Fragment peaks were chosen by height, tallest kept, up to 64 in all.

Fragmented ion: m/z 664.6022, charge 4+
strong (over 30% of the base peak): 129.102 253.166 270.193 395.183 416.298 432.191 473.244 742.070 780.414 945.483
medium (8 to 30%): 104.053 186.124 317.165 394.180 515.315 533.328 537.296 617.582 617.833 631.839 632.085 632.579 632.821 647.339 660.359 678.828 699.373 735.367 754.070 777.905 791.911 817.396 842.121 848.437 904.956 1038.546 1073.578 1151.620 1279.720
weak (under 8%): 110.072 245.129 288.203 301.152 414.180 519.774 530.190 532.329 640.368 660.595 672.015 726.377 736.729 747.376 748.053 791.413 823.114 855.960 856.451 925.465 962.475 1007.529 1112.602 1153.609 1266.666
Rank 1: MGKDPITC(+71.04)RPADLIKPGMEDLRK
Confidence in the match: moderate, 65%
Observed mass: 2654.380 Da
Fragment assignments:
  104.053 M immonium
  129.102 y1-H2O+
  186.124 internal-GK
  270.193 internal-LR
  301.152 internal-GKD
  317.165 b3+
  414.180 b4-H2O+
  416.298 y3+
  432.191 b4+
  473.244 y8++
  530.190 internal-PGMED
  537.296 y9++
  617.582 y21++++
  617.833 y21++++ isotope
  631.839 y22++++
  632.085 y22++++ isotope
  660.359 y5+
  672.015 y17+++
  678.828 b12++
  699.373 y12-NH3++
  735.367 b13++
  742.070 y19+++
  747.376 b20+++
  780.414 y20+++
  791.413 y6+
  791.911 b14++
  823.114 y21+++
  842.121 y22+++
  848.437 y7+
  855.960 b15++
  945.483 y8+
  1007.529 y17++
  1073.578 y9+
  1112.602 y19++

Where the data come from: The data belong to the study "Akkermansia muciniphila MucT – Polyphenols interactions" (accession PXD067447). The origin of the sample is Akkermansia muciniphila ATCC BAA-835. The sample: strain: MucT (ATCC BAA-835); material: cells; medium: basal medium; treatment: vehicle control; time: 21 h. Proteolytic enzyme: trypsin. MS instrument: Orbitrap Exploris 480 | fragmentation: HCD.